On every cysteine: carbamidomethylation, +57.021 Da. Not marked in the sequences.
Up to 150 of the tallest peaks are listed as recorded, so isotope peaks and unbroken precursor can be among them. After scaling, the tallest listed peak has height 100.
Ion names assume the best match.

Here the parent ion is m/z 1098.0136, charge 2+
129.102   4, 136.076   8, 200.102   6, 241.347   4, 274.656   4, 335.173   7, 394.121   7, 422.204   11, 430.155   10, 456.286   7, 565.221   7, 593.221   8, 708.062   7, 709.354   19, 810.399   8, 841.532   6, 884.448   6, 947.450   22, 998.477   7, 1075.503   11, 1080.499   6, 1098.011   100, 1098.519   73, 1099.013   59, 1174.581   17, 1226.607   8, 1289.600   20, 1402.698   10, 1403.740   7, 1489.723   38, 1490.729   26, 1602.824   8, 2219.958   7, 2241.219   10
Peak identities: y3 +GMK 335.173; y4 +S 422.204; y7 +SSI 709.354; y8 +T 810.399; y9 +H 947.450; y10 +Q 1075.503; y11 +V 1174.581; y12 +D 1289.600; y13 +L 1402.698; y14 +S 1489.723; y15 +I 1602.824; y18^2 +DDY 998.477; b2 +AQ 200.102; b4 +DD 430.155; b5 +Y 593.221; y1-18 129.102; a5 565.221; prec^2 1098.011; DDY internal 394.121; Imm-Y 136.076; prec^2 isotope 1098.519; prec^2 2nd isotope 1099.013; y14 isotope 1490.729
Leading candidate: AQDDYISLDVQHTSSISGMK (prob. 0.99)
Modifications: none | Calculated mass: 2194.0212 Da | Error: -3.9 ppm | Cleavages seen: 13 of 19 | Species: Homo sapiens | Observed mass: 2194.013 Da | Residues whose order the peaks leave open: A1-Q2, S14-I16, G18-K20

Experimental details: The sample comes from Homo sapiens. The protease used was trypsin. Frag. method: HCD.